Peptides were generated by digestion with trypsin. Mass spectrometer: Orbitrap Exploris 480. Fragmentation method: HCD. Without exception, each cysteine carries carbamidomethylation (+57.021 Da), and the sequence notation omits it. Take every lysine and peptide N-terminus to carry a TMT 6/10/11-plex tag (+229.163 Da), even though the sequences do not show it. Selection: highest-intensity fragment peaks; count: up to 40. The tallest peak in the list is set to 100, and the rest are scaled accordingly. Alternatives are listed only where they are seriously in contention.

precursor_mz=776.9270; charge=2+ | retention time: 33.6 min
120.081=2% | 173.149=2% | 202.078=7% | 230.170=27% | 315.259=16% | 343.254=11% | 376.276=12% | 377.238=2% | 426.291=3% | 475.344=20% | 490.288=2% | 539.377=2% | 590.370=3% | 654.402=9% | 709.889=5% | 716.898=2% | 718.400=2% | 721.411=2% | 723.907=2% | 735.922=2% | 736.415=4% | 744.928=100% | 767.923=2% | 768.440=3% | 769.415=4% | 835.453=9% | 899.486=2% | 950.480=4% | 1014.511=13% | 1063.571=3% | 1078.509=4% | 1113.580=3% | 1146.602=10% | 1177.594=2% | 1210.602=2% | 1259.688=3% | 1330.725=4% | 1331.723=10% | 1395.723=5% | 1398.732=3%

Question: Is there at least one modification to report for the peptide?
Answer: Yes. On the peptide: oxidation on M2.

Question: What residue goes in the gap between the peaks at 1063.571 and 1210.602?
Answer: That is a gap of 147.031, so it matches methionine (M) with oxidation (residue mass 147.035).

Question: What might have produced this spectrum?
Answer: IM[Oxidation]LDNMDVK
How sure: 99%
Next best: none found

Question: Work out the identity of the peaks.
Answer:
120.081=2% unknown | 173.149=2% unknown | 202.078=7% unknown | 230.170=27% whole tag | 315.259=16% a1 | 343.254=11% b1 | 376.276=12% y1 | 377.238=2% unknown | 426.291=3% b2-CH4SO | 475.344=20% y2 | 490.288=2% b2 | 539.377=2% b3-CH4SO | 590.370=3% y3 | 654.402=9% b4-CH4SO | 709.889=5% unknown | 716.898=2% unknown | 718.400=2% b4 | 721.411=2% y4 | 723.907=2% unknown | 735.922=2% unknown | 736.415=4% unknown | 744.928=100% precursor-CH4SO(2+) | 767.923=2% precursor-H2O(2+) | 768.440=3% b5-CH4SO | 769.415=4% unknown | 835.453=9% y5 | 899.486=2% b6-CH4SO | 950.480=4% y6 | 1014.511=13% b7-CH4SO | 1063.571=3% y7 | 1078.509=4% b7 | 1113.580=3% b8-CH4SO | 1146.602=10% y8-CH4SO | 1177.594=2% unknown | 1210.602=2% y8 | 1259.688=3% unknown | 1330.725=4% unknown | 1331.723=10% unknown | 1395.723=5% unknown | 1398.732=3% unknown

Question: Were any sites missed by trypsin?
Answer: No site was missed.

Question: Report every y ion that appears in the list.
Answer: y1, y2, y3, y4, y5, y6, y7 and y8.